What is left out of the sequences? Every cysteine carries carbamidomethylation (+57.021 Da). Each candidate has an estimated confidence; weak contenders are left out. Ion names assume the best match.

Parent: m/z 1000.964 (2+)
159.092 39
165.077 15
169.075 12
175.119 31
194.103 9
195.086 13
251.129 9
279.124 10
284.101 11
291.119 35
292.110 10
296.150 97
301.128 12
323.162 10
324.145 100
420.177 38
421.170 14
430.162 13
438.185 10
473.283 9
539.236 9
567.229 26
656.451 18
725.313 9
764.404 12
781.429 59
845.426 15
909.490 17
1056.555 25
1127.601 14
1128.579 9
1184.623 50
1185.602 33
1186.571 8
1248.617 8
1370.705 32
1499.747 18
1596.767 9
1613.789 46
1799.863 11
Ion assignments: 159.092 = imm. W | 175.119 = y1 | 296.150 = a2 | 301.128 = WN internal | 324.145 = b2 | 420.177 = b3-H2O | 438.185 = b3 | 473.283 = y4 | 539.236 = a4 | 567.229 = b4 | 781.429 = y7-CH4SO | 845.426 = y7 | 909.490 = y8-CH4SO | 1056.555 = y9-CH4SO | 1248.617 = y11 | 1799.863 = y15-CH4SO
Candidate sequences:
* HWNEWGAFQPQM[Oxidation]QAVR: fairly high
Modifications: oxidation on M12
Monoisotopic mass: 1999.9111 Da
Cleavages seen: 7 of 15

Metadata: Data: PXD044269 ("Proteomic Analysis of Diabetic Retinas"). The sample analysed here came from Mus musculus. The sample: strain: C57BL/6J; material: retina; extract: global proteome (no glycan enrichment). The protease used was trypsin. These are HCD spectra acquired on LTQ Orbitrap Velos.